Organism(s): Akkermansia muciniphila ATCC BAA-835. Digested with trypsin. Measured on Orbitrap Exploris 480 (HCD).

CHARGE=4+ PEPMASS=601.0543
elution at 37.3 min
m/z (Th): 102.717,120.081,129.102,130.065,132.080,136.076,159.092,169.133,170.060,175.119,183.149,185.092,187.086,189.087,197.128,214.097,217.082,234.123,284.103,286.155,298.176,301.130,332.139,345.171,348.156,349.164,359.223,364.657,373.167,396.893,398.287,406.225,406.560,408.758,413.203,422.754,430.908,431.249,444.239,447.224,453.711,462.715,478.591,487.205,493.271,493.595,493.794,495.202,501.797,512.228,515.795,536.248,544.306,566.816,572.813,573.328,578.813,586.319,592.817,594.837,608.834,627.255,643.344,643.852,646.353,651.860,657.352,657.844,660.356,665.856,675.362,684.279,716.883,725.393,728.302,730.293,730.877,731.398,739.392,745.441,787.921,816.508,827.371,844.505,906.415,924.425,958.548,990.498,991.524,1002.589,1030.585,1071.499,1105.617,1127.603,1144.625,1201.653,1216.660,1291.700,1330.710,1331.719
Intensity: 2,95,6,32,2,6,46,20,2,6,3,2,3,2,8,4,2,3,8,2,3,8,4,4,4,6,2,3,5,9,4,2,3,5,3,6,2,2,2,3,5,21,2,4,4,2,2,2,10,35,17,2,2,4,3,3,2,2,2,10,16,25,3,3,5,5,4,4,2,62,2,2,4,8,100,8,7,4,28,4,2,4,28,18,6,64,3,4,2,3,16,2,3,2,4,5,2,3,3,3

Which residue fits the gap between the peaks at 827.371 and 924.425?
The two peaks differ by 97.054; this matches proline (P), residue mass 97.053.

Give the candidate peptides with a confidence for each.
IKRPSYVWWNFPVTDYC(pam)R (strong)

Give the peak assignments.
| m/z | ion |
|---|---|
| 728.302 | y5 |
| 120.081 | imm(F) |
| 924.425 | y7 |
| 665.856 | b10 2+ |
| 159.092 | imm(W) |
| 512.228 | y3 |
| 827.371 | y6 |
| 739.392 | b11 2+ |
| 627.255 | y4 |
| 462.715 | y7 2+ |
| 169.133 | internal-PV-CO |
| 844.505 | b7 |
| 515.795 | b8 2+ |
| 608.834 | b9 2+ |
| 1030.585 | b8 |
| 301.130 | internal-WN |
| 197.128 | internal-PV |
| 730.877 | b11-NH3 2+ |
| 175.119 | y1 |
| 422.754 | b7 2+ |
| 906.415 | y7-H2O |
| 136.076 | imm(Y) |
| 349.164 | y2 |
| 453.711 | y7-H2O 2+ |
| 373.167 | internal-WW |
| 487.205 | internal-WWN |
| 816.508 | a7 |
| 745.441 | b6 |
| 345.171 | internal-WW-CO |
| 398.287 | b3 |
| 332.139 | y2-NH3 |
| 348.156 | internal-PSY |
| 364.657 | y5 2+ |
| 447.224 | internal-PSYV |
| 298.176 | internal-PVT |
| 1002.589 | a8 |
| 406.560 | b9 3+ isotope |
| 1331.719 | b10 isotope |
| 1330.710 | b10 |
| 413.203 | internal-PVTD |
| 1216.660 | b9 |
| 444.239 | b10 3+ |
| 286.155 | internal-VW |
| 406.225 | b9 3+ |
| 217.082 | internal-TD |
| 536.248 | y8 2+ |
| 495.202 | y3-NH3 |
| 787.921 | b12 2+ |
| 1071.499 | y8 |
| 189.087 | internal-TD-CO |
| 185.092 | internal-PS |

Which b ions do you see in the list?
b3, b6, b7, b8, b9, b10, b11 and b12.